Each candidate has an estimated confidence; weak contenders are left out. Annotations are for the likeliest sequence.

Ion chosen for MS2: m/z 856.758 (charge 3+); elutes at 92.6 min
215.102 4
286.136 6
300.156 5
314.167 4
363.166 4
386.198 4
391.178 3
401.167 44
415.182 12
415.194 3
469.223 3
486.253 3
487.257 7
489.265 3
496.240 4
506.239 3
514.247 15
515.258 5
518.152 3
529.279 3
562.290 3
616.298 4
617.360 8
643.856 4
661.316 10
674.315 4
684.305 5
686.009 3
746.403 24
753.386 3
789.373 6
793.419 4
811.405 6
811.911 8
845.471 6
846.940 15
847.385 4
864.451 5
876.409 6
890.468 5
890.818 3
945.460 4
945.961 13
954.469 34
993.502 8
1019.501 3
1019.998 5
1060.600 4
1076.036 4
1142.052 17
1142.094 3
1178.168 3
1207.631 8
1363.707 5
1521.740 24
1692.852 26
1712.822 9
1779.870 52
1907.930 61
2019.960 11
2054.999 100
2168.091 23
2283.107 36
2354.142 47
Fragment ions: 489.265 is y4; 617.360 is y5 +K; 746.403 is y6 +E; 845.471 is y7 +V; 811.405 is y14++; 1692.852 is y15 +A; 1779.870 is y16 +S; 1907.930 is y17 +Q; 954.469 is y17++; 2054.999 is y18 +F; 2168.091 is y19 +L; 2283.107 is y20 +D; 1142.052 is y20++; 2354.142 is y21 +A; 215.102 is b2 +DV; 286.136 is b3 +A; 401.167 is b4 +D; 514.247 is b5 +L; 661.316 is b6 +F; 789.373 is b7 +Q; 876.409 is b8 +S; 945.460 is y17-H2O++; 945.961 is y17-NH3++; 1019.501 is y18-NH3++; 1076.036 is y19-NH3++; 496.240 is b5-H2O; 486.253 is a5; 300.156 is int(ADL); 363.166 is int(FQS); 811.911 is y14++ 13C; 1019.998 is y18-NH3++ 13C
First choice: DVADLFQSAVC(+57.02)SSETLVEKNDLK (0.99)
Theoretical neutral mass: 2567.2425 Da; Intensity explained: 75%; Backbone bonds with an ion: 12 of 22; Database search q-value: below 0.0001; Order taken from the database: D1-V2, V10-L16, N20-K23

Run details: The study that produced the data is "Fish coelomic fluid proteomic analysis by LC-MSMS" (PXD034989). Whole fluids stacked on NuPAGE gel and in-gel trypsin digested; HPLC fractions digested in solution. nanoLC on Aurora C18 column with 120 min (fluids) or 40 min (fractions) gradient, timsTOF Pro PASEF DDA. The protein sample was treated with trypsin for digestion. Data acquired on timsTOF Pro.